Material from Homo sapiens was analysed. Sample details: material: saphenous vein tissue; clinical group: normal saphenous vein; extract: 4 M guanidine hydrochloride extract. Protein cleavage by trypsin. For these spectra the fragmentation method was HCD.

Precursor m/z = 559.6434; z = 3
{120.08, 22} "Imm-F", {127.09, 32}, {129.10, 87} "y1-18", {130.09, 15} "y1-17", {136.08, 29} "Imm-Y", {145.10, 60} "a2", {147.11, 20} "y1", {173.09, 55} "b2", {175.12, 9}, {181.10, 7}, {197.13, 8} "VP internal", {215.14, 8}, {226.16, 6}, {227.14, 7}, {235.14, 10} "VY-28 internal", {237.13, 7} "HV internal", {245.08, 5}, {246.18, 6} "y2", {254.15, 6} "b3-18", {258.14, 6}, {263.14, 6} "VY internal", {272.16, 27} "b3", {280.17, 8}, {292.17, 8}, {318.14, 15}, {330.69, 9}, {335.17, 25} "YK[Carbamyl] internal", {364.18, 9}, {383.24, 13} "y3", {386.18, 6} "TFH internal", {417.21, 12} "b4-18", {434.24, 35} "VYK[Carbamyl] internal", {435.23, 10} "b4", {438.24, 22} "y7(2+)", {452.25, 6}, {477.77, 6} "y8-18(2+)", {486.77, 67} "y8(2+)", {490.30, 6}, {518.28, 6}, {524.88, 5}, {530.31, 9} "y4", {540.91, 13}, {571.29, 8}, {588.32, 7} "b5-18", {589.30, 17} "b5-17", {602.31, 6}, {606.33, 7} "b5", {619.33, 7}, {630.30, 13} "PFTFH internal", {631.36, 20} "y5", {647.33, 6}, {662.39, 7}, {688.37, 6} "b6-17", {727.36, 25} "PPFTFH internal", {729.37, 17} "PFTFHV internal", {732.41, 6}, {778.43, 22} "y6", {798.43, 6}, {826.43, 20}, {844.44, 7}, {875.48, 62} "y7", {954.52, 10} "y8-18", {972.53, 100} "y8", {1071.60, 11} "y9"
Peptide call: TAVYK[Carbamyl]VPPFTFHVK
Match probability: 95%
Modifications: carbamylation on K5; Molecular formula: C82H121N19O19; Precursor mass error: -0.1 ppm; Share of listed intensity explained: 79%; Bond coverage: 12 of 13; From protein: Caveolae-associated protein 1 (CAVIN1, Q6NZI2); Protein positions: 313-326; Organism: Homo sapiens; Neutral mass: 1675.908 Da; Order not shown by the fragments: T1-A2